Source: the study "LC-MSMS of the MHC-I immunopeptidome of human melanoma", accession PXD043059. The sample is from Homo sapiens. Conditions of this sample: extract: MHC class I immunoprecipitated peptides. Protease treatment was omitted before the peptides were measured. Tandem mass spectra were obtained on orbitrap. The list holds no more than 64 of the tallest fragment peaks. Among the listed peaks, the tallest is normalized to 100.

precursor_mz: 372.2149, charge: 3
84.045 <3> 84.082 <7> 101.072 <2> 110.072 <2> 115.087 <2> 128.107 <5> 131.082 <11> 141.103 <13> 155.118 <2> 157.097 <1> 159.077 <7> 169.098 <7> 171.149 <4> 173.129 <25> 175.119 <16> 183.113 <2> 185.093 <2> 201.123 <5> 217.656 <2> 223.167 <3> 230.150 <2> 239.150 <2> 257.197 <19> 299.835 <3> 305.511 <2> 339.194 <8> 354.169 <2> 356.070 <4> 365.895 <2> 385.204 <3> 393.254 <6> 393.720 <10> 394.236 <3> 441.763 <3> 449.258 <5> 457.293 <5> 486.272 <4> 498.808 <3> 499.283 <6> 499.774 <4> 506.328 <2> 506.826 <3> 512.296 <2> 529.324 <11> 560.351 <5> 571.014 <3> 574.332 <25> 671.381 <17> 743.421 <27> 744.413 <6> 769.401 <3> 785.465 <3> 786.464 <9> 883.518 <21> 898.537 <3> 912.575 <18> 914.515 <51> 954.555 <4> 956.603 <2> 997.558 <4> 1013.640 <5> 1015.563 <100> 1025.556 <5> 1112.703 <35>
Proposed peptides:
1. VTKQEPTRR: probable
Modified residues: none
Calculated mass: 1113.6255 Da
Mass error: -2.3 ppm
Bond coverage: 5 of 8
Neutral mass: 1113.623 Da
Assignments:
| m/z | ion |
|---|---|
| 84.045 | imm E-H2O |
| 84.082 | imm K-NH3 |
| 101.072 | imm Q |
| 173.129 | a2 |
| 175.119 | y1 |
| 183.113 | b2-H2O |
| 201.123 | b2 |
| 230.150 | TK internal |
| 305.511 | y7^3 |
| 339.194 | y8^3 |
| 385.204 | y6-NH3^2 |
| 393.720 | y6^2 |
| 499.283 | y8-H2O^2 |
| 499.774 | y8-NH3^2 |
| 512.296 | y4-NH3 |
| 529.324 | y4 |
| 769.401 | y6-NH3 |
| 914.515 | y7 |
| 997.558 | y8-H2O |
| 1015.563 | y8 |